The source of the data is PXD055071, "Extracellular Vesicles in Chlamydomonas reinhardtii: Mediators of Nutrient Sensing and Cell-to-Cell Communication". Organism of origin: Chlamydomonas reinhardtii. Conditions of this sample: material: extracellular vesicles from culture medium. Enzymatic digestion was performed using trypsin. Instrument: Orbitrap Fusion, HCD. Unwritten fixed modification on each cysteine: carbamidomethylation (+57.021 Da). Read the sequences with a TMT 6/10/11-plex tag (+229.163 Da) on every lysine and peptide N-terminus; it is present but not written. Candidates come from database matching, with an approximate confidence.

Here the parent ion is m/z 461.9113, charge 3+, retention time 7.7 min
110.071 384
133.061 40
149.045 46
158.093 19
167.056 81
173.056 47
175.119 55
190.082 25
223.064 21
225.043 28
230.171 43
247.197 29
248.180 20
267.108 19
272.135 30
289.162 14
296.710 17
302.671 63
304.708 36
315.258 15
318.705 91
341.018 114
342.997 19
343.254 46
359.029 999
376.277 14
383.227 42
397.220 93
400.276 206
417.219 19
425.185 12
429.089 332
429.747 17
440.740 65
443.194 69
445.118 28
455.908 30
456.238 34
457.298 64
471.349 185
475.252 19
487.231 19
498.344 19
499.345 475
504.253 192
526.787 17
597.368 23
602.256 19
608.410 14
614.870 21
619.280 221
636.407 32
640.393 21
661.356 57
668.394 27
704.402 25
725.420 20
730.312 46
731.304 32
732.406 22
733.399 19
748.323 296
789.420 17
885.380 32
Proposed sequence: LGVHEDSQNR
How sure: 99%
Other possibilities: none close
Formula: C54[13C]4H95N18[15N]O20 | Error: +1.1 ppm | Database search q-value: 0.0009 | From protein: Histidine kinase/HSP90-like ATPase domain-containing protein (CHLRE_09g386750v5, A8J1U1) | Position in protein: 420-429 | Species: Chlamydomonas reinhardtii | Order taken from the database: none
Fragment annotation:
mz,ion
110.071,immonium H
158.093,y1-NH3
175.119,y1
230.171,cleaved tag
267.108,int(HE)
272.135,y2-NH3
289.162,y2
315.258,a1
318.705,b4++
343.254,b1
383.227,b5++
400.276,b2
417.219,y3
440.740,b6++
443.194,y7++
455.908,p-H2O+++
456.238,p-NH3+++
471.349,a3
475.252,b7-H2O++
487.231,y4-NH3
499.345,b3
504.253,y4
602.256,y5-NH3
608.410,a4
619.280,y5
636.407,b4
730.312,y6-H2O
731.304,y6-NH3
748.323,y6
885.380,y7